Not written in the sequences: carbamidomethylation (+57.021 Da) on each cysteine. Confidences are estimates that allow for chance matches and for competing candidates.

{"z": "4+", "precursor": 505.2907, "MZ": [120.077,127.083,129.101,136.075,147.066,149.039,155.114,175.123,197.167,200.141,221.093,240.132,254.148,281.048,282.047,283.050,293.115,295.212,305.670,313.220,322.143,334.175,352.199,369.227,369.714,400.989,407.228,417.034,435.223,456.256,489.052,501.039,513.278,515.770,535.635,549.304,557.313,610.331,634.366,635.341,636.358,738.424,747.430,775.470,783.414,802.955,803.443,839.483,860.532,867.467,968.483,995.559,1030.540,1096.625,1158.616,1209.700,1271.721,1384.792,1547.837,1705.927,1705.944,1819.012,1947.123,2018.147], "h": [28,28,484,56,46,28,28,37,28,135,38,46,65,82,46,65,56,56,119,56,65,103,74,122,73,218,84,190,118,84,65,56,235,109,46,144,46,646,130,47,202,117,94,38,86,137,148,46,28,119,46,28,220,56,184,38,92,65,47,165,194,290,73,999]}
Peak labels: 369.227 [y3 +PPR]; 456.256 [y4 +S]; 513.278 [y5 +G]; 610.331 [y6 +P]; 305.670 [y6(2+)]; 738.424 [y7 +K]; 369.714 [y7(2+)]; 867.467 [y8 +E]; 1030.540 [y9 +Y]; 515.770 [y9(2+)]; 1158.616 [y10 +K]; 1271.721 [y11 +I]; 636.358 [y11(2+)]; 1384.792 [y12 +I]; 1547.837 [y13 +Y]; 802.955 [y14(2+) +G]; 535.635 [y14(3+)]; 1705.927 [y15 +T]; 1819.012 [y16 +I]; 1947.123 [y17 +K]; 200.141 [b2 +AK]; 313.220 [b3 +I]; 634.366 [b6 +TGY]; 747.430 [b7 +I]; 860.532 [b8 +I]; 352.199 [y3-17]; 295.212 [b3-18]; 501.039 [parent-17(4+)]; 2018.147 [parent]; 221.093 [int GY]; 293.115 [int YE]; 334.175 [int GYI]; 435.223 [int ITGY]; 549.304 [int KYEK]; 136.075 [immonium Y]
Best hit: AKITGYIIKYEKPGSPPR
Conf.: 99%
Mods: none | Elemental formula: C94H152N24O25 | Intensity explained: 69% | Cleavages seen: 15 of 17 | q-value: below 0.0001 | Neutral mass: 2017.134 Da | Residues the ladder does not order: P16-R18

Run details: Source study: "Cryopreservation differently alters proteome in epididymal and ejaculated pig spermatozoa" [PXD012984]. The sample was sourced from Sus scrofa domesticus. Peptides were produced with trypsin as the protease. Instrument used: TripleTOF 5600.